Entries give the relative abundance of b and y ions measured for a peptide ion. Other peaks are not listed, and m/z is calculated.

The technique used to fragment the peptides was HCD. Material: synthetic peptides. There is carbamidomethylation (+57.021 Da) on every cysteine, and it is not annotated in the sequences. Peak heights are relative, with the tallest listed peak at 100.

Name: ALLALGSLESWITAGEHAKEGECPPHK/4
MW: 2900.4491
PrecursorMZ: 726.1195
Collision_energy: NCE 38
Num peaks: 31
147.11 24 y1
160.10 5 y4(3+)
185.13 100 b2
191.12 3 y3(2+)
284.17 17 y2
298.21 68 b3
369.25 28 b4
381.22 21 y3
478.28 64 y4
482.33 3 b5
516.24 5 y14(3+)
541.26 3 y9(2+)
638.31 19 y5
645.31 13 y11(2+)
738.34 12 y13(2+)
759.36 4 y20(3+)
773.86 16 y14(2+)
807.38 4 y22(3+)
824.37 50 y7
880.92 17 y16(2+)
953.41 20 y8
973.96 6 y17(2+)
1017.48 11 y18(2+)
1081.51 20 y9
1082.00 4 y19(2+)
1138.54 4 y20(2+)
1152.55 15 y10
1210.57 3 y22(2+)
1289.61 8 y11
1475.67 5 y13
1647.75 5 y15

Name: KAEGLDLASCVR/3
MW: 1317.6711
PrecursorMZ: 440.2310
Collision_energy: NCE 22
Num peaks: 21
175.12 3 y1
217.61 3 y3(2+)
261.13 15 y4(2+)
274.19 5 y2
296.65 12 y5(2+)
307.66 3 b6(2+)
329.18 3 b3
353.19 4 y6(2+)
364.20 8 b7(2+)
386.20 3 b4
399.72 4 b8(2+)
434.22 44 y3
443.24 3 b9(2+)
499.29 9 b5
521.25 100 y4
523.25 3 b10(2+)
592.29 55 y5
614.31 84 b6
705.37 3 y6
727.40 55 b7
798.44 9 b8

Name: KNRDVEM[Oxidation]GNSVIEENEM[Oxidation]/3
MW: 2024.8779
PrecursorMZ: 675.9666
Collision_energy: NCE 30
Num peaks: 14
166.05 100 y1
295.10 10 y2
409.14 4 y3
530.75 6 b9(2+)
574.26 27 b10(2+)
623.80 39 b11(2+)
680.34 33 b12(2+)
744.86 24 b13(2+)
809.38 20 b14(2+)
866.40 18 b15(2+)
889.42 8 b7
930.92 16 b16(2+)
946.44 6 b8
1246.58 6 b11

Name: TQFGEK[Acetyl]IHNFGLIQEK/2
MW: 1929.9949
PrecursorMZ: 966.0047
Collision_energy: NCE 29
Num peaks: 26
147.11 23 y1
230.11 100 b2
276.16 27 y2
377.18 7 b3
404.21 53 y3
517.30 30 y4
563.25 6 b5
630.38 15 y5
684.89 8 y11(2+)
687.40 28 y6
733.35 22 b6
777.92 16 y13(2+)
834.47 28 y7
846.44 8 b7
851.45 45 y14(2+)
948.51 49 y8
983.49 9 b8
1085.57 82 y9
1097.54 18 b9
1198.66 42 y10
1244.61 21 b10
1301.63 5 b11
1368.76 9 y11
1414.71 23 b12
1527.80 21 b13
1554.83 9 y13

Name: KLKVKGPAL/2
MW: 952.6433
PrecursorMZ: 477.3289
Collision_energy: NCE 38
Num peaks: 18
132.10 11 y1
203.14 6 y2
242.19 42 b2
300.19 33 y3
356.74 6 y7(2+)
357.21 36 y4
370.28 6 b3
376.26 3 b7(2+)
411.78 8 b8(2+)
413.28 17 y8(2+)
469.35 19 b4
485.31 100 y5
584.38 44 y6
597.44 6 b5
654.47 11 b6
712.47 92 y7
822.56 3 b8
825.56 39 y8

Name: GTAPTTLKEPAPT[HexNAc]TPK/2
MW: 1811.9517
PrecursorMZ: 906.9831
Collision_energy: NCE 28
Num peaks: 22
147.11 2 y1
159.08 2 b2
230.11 1 b3
244.17 100 y2
327.17 2 b4
345.21 17 y3
428.21 2 b5
450.25 2 b9(2+)
529.26 7 b6
642.35 24 b7
642.86 2 y10(2+)
746.39 8 y5
770.44 8 b8
792.43 23 y13(2+)
827.95 3 y14(2+)
899.48 53 b9
914.48 24 y7
1043.53 13 y8
1067.57 26 b11
1171.62 13 y9
1284.70 10 y10
1569.80 2 b14

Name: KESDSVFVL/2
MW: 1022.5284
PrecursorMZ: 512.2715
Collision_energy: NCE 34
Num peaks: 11
132.10 61 y1
231.17 41 y2
258.14 4 b2
323.66 1 b6(2+)
345.18 3 b3
397.19 2 b7(2+)
460.20 8 b4
547.24 9 b5
646.30 82 b6
793.37 100 b7
892.44 20 b8

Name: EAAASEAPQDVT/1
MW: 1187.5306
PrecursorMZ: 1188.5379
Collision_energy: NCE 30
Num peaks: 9
201.09 5 b2
272.12 9 b3
343.16 12 b4
430.19 7 b5
462.22 4 y4
559.27 100 y5
727.33 4 b8
970.41 2 b10
1069.48 3 b11

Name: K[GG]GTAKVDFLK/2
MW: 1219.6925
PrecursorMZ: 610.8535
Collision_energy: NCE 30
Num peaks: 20
147.11 100 y1
260.20 36 y2
300.17 21 b2
401.21 15 b3
407.27 45 y3
407.72 6 b7(2+)
472.25 21 b4
481.26 20 b8(2+)
489.78 5 y9(2+)
522.29 20 y4
537.80 10 b9(2+)
600.35 12 b5
621.36 19 y5
699.41 17 b6
749.46 18 y6
814.44 46 b7
820.49 26 y7
961.51 48 b8
978.56 36 y9
1074.59 65 b9

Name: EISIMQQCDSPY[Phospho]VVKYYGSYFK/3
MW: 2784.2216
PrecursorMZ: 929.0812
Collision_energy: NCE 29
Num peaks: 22
147.11 20 y1
243.13 51 b2
294.18 43 y2
330.17 62 b3
443.25 20 b4
457.24 22 y3
528.26 13 y8(2+)
544.28 18 y4
574.29 11 b5
601.30 52 y5
764.36 63 y6
797.37 100 y12(2+)
840.89 97 y13(2+)
898.40 38 y14(2+)
927.42 79 y7
978.42 57 y15(2+)
1055.52 49 y8
1154.59 37 y9
1172.00 77 y18(2+)
1228.54 15 y19(2+)
1272.05 38 y20(2+)
1593.74 21 y12

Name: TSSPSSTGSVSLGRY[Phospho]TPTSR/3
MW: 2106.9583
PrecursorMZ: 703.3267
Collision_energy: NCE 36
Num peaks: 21
175.12 12 y1
189.09 10 b2
262.15 7 y2
373.17 1 b4
460.25 11 y4
509.23 6 y8(2+)
561.30 2 y5
565.77 5 y9(2+)
609.29 16 y10(2+)
658.82 10 y11(2+)
702.34 15 y12(2+)
730.85 41 y13(2+)
781.37 39 y14(2+)
804.33 3 y6
824.89 65 y15(2+)
868.40 100 y16(2+)
873.39 11 b17(2+)
916.93 69 y17(2+)
960.43 15 y7
1003.96 4 y19(2+)
1217.57 1 y10

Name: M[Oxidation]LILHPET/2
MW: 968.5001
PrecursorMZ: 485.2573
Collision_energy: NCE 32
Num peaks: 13
120.07 13 y1
249.11 4 y2
261.13 25 b2
346.16 100 y3
355.20 2 y6(2+)
374.21 37 b3
483.22 20 y4
487.29 18 b4
596.30 23 y5
624.35 7 b5
709.39 39 y6
822.47 11 y7
850.45 2 b7

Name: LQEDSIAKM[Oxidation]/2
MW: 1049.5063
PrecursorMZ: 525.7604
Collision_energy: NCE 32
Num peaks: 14
166.05 46 y1
242.15 83 b2
294.15 62 y2
365.19 74 y3
371.19 9 b3
469.22 10 y8(2+)
478.27 15 y4
486.22 3 b4
565.30 29 y5
573.25 3 b5
680.33 32 y6
757.37 1 b7
809.37 100 y7
937.43 11 y8

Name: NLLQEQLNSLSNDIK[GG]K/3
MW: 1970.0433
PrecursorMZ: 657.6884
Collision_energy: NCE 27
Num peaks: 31
147.11 12 y1
228.13 67 b2
341.22 37 b3
366.21 2 y5(2+)
389.25 19 y2
409.72 7 y6(2+)
466.26 7 y7(2+)
469.28 6 b4
502.33 11 y3
509.78 5 y8(2+)
566.80 5 y9(2+)
598.32 7 b5
617.36 10 y4
623.34 6 y10(2+)
687.37 7 y11(2+)
726.38 17 b6
731.40 26 y5
751.89 20 y12(2+)
815.92 40 y13(2+)
818.44 92 y6
839.46 9 b7
872.47 100 y14(2+)
929.01 3 y15(2+)
931.52 18 y7
953.51 3 b8
1018.55 24 y8
1040.54 11 b9
1132.60 24 y9
1245.68 10 y10
1373.74 2 y11
1502.78 3 y12